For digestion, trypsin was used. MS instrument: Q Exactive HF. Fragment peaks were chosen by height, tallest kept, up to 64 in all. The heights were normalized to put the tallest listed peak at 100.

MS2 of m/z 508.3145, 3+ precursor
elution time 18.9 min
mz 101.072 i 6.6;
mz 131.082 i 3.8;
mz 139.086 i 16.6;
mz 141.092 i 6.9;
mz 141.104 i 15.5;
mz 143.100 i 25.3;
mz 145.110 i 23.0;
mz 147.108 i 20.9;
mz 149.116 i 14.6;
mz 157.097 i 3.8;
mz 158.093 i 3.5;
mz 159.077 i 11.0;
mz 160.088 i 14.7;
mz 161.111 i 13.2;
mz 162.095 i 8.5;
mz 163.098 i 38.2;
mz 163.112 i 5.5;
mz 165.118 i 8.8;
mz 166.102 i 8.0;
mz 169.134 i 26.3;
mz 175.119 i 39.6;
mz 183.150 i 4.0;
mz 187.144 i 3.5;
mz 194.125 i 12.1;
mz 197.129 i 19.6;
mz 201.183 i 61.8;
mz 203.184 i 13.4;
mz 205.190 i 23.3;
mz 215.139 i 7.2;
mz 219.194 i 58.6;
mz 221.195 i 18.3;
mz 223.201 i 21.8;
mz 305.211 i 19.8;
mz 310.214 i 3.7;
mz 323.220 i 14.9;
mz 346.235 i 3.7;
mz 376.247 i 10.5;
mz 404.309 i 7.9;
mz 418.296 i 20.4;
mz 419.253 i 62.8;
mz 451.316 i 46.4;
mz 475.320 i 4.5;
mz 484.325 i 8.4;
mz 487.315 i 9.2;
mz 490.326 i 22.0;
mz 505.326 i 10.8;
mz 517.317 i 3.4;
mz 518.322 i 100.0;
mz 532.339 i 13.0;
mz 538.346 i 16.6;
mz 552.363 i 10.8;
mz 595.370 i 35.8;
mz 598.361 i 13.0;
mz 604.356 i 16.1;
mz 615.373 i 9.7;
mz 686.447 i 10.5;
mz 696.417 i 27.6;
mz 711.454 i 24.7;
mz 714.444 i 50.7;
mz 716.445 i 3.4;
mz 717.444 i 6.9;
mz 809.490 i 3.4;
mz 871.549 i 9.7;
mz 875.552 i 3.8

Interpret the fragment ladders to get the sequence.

Charge 3+ and m/z 508.3145 put the neutral mass of the precursor at 1521.922 Da.

The y ladder begins at 19.018 (water plus a proton) and is read from the C-terminus:
y1 451.316: +432.298 = K(+304.21)
y2 538.346: +87.030 = S
y3 595.370: +57.024 = G
y4 696.417: +101.047 = T
y5 809.490: +113.073 = L/I
Last y ion to whole peptide (MH+): 713.44 = a gap that this step does not resolve

b series, read from the N-terminus, starting from a proton (1.007):
b1 419.253: +418.246 = N with the terminal +304.21
b2 518.322: +99.069 = V
b3 615.373: +97.051 = P
b4 714.444: +99.071 = V

Match = (itraq8)-NVPVITGSK(itraq8), mass (calc.) = 1521.934 Da. The masses do not tell L from I, so that choice is not read from the ladders.

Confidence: 90%
Labelled peaks: whole tag 305.211, internal-PVI 310.214, b1 419.253, y1 451.316, a2 490.326, b2 518.322, y2 538.346, y3 595.370, b3 615.373, a4 686.447, y4 696.417, b4 714.444, y5 809.490